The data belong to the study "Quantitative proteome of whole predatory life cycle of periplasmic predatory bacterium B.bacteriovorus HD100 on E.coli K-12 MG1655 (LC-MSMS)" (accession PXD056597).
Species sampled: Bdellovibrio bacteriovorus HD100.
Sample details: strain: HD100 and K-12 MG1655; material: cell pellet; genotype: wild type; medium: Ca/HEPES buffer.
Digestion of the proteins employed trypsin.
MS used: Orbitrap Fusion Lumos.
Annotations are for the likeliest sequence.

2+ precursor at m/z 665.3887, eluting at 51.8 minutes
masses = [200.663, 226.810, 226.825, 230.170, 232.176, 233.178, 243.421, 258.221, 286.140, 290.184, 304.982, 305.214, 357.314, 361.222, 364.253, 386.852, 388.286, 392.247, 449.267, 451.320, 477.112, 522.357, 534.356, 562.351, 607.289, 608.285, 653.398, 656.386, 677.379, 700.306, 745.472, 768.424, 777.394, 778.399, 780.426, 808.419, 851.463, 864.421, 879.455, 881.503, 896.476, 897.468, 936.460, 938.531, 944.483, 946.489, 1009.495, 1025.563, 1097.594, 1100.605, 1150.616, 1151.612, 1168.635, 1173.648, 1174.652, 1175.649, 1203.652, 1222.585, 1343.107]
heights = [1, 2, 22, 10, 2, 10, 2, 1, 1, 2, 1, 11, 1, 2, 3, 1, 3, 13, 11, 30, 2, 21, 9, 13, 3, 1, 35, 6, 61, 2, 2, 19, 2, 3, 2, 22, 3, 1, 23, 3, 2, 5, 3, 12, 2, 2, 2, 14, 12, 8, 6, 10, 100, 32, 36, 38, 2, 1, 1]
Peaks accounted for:
y1	451.32
y2	522.36
y3	653.40
y4	768.42
y5	881.50
y6	938.53
b1	392.25
b2	449.27
b3	562.35
b4	677.38
b5	808.42
b6	879.46
a1	364.25
a3	534.36
a5	780.43
a6	851.46
prec-H2O²⁺	656.39
GID internal	286.14
intact tag	305.21
Plausible peptides:
1. [TMTpro]-SGIDMAK[TMTpro] - 0.99
Precursor mass error: +0.7 ppm
Intensity explained: 46%
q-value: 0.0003
Protein match: Large ribosomal subunit protein uL18 (rplR, Q6MJ28)
Neutral mass: 1328.763 Da
Stretches of unproven order: none